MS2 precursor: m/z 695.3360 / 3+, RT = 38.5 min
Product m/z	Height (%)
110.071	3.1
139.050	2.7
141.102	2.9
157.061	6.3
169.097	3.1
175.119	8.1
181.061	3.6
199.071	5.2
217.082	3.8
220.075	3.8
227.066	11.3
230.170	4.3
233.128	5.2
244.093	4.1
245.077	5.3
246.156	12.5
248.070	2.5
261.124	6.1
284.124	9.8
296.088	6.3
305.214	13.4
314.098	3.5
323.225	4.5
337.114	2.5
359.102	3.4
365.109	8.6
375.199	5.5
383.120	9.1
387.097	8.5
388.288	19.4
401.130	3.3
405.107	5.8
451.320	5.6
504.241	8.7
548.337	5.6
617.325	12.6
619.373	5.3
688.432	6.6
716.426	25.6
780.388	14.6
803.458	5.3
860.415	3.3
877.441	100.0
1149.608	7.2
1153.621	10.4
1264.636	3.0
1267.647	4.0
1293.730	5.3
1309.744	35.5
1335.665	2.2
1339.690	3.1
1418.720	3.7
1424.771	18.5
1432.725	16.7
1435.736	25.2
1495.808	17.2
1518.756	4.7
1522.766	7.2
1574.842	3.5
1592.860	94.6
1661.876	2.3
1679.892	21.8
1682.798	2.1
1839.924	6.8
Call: EDC(cam)SPADK(tmtpro)PYIEEAR
Chance of being right: 99%
Calculated monoisotopic mass: 2082.9853 Da; Mass error: +0.4 ppm; Share of listed intensity explained: 71%; From protein: Carboxymethylenebutenolidase homolog (Cmbl, Q7TP52); Position in protein: 220-234; Neutral mass: 2082.986 Da; Order not shown by the fragments: E1-D2
Peak labels:
141.102  internal-PA-28
169.097  internal-PA
175.119  y1
217.082  a2
220.075  internal-C(cam)S-28
227.066  b2-18
233.128  internal-PY-28
245.077  b2
246.156  y2
248.070  internal-C(cam)S
261.124  internal-PY
284.124  internal-PAD
305.214  intact tag
375.199  y3
387.097  b3-18
405.107  b3
504.241  y4
548.337  internal-DK(tmtpro)
617.325  y5
619.373  internal-ADK(tmtpro)
716.426  internal-PADK(tmtpro)
780.388  y6
860.415  y7-17
877.441  y7
1309.744  y8
1424.771  y9
1495.808  y10
1574.842  y11-18
1592.860  y11
1661.876  y12-18
1679.892  y12
1839.924  y13

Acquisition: The sample material stems from Rattus norvegicus. Cleaved with trypsin. Source instrument: Q Exactive HF.